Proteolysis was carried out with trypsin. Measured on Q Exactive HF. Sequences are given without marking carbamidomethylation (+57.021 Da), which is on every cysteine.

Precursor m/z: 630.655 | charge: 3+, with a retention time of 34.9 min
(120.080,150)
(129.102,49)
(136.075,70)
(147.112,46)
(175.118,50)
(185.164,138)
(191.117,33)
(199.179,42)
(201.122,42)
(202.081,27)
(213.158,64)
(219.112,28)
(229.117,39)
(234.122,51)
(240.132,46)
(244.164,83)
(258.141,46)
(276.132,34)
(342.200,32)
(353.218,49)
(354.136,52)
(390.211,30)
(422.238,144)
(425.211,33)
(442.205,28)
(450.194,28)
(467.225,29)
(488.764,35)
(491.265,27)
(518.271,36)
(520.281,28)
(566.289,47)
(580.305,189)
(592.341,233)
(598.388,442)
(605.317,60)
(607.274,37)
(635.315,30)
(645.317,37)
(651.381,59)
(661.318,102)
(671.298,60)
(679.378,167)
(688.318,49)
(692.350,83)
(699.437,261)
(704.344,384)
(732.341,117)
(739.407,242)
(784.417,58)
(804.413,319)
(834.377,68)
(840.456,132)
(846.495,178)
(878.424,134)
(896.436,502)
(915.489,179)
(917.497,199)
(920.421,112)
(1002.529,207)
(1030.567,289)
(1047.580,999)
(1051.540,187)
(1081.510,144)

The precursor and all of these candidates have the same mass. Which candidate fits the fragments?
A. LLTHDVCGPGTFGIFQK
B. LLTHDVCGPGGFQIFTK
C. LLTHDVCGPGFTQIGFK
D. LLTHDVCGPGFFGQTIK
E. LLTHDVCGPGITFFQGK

Answer: A
Matched b and y ions: 9 for A, 6 for B, 7 for C, 6 for D and 7 for E.

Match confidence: almost certain, 99%
Assignments: 147.112 [y1]; 422.238 [y3]; 592.341 [y5]; 739.407 [y6]; 840.456 [y7]; 1051.540 [y10]; 580.305 [b5]; 679.378 [b6]; 896.436 [b8]; 129.102 [y1-H2O]; 258.141 [y2-NH3]; 488.764 [y9-H2O(2+)]; 704.344 [y13-H2O(2+)]; 878.424 [b8-H2O]; 199.179 [a2]; 651.381 [a6]; 354.136 [int. THD]; 467.225 [int. LTHD]; 120.080 [imm. F]